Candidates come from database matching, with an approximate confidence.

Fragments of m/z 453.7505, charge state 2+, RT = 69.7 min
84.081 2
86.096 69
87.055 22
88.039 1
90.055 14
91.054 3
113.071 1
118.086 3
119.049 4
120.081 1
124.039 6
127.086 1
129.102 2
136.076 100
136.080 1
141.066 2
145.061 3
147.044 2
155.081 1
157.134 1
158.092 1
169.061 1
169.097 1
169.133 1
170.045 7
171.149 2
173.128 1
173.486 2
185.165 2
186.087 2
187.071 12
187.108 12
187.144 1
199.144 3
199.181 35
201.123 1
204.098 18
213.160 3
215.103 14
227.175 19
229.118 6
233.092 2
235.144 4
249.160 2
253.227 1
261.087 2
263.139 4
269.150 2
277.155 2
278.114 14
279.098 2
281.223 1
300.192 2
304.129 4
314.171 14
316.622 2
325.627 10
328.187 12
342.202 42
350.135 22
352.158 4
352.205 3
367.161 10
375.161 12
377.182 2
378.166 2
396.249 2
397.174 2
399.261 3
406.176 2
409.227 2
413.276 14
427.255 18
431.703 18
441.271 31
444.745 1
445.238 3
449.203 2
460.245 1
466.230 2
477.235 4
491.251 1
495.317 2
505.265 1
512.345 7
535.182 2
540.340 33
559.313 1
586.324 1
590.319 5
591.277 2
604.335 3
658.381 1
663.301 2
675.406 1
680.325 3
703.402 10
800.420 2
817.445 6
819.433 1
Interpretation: IIDVVYNA (confident)
Chemical formula: C42H67N9O13
Bond coverage: 6 of 7
Source protein: Small ribosomal subunit protein eS8 (RPS8, P62241)
Protein's organism: Homo sapiens
Precursor neutral mass: 905.486 Da
Peaks accounted for: 90.055 (y1); 204.098 (y2); 367.161 (y3); 466.230 (y4); 680.325 (y6); 227.175 (b2); 342.202 (b3); 441.271 (b4); 540.340 (b5); 703.402 (b6); 817.445 (b7); 186.087 (y2-H2O); 187.071 (y2-NH3); 350.135 (y3-NH3); 449.203 (y4-NH3); 663.301 (y6-NH3); 800.420 (b7-NH3); 199.181 (a2); 413.276 (a4); 512.345 (a5); 675.406 (a6); 444.745 (precursor-H2O²⁺); 445.238 (precursor-NH3²⁺); 171.149 (int. VV-CO); 187.108 (int. DV-CO); 199.144 (int. VV); 201.123 (int. ID-CO); 215.103 (int. DV); 229.118 (int. ID); 235.144 (int. VY-CO); 263.139 (int. VY); 278.114 (int. YN); 314.171 (int. DVV); 328.187 (int. IDV); 377.182 (int. VYN); 427.255 (int. IDVV); 477.235 (int. DVVY); 86.096 (imm(L/I)); 87.055 (imm(N)); 88.039 (imm(D)); 136.076 (imm(Y))

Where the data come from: The origin of the sample is Homo sapiens. Experimental condition: run type: fraction series; strain: SK-N-MC expressing HLA-A*02:01; material: cells; health: Ewing sarcoma; treatment: interferon gamma; dose: 100 IU/mL; time: 24 h; extract: HLA class I peptides (bb7.2 immunoprecipitation); fraction: 8. No protease was used to prepare these peptides. Acquisition: HCD on Orbitrap Fusion.